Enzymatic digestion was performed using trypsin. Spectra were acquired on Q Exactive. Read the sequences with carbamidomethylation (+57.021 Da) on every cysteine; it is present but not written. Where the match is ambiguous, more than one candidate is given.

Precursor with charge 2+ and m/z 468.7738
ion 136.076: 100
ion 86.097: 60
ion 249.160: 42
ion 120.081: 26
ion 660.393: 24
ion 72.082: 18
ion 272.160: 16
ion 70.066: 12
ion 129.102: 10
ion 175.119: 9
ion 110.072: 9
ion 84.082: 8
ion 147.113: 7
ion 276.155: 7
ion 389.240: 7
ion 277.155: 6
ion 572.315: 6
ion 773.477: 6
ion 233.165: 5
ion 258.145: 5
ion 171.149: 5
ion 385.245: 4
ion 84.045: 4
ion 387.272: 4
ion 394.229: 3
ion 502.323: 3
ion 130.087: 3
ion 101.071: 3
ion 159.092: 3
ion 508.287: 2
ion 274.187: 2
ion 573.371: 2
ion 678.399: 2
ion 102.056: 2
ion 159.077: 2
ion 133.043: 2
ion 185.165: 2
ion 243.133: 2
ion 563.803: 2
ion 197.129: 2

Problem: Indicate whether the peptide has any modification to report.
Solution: No reportable modification.

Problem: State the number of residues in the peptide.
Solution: The peptide has 8 residues.

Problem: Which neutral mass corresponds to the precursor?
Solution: Computed: 935.533 Da. Method: (m/z − 1.00728) × 2.

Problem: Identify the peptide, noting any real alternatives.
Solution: YLSALLEK
Estimated confidence: 99%

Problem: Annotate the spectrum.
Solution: imm(Y) = 136.08, imm(L/I) = 86.10, a2 = 249.16, y6 = 660.39, int LSA = 272.16, y1-H2O = 129.10, imm(K-NH3) = 84.08, y1 = 147.11, y2 = 276.16, y3 = 389.24, b2 = 277.16, y7 = 773.48, y2-H2O = 258.15, int LSAL = 385.25, imm(E-H2O) = 84.05, y4 = 502.32, y1-NH3 = 130.09, imm(E) = 102.06, int SA = 159.08, int LE = 243.13

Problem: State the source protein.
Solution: DNA-binding reponse regulator HsfA (hsfA, Q1D1F9), residues 428 to 435.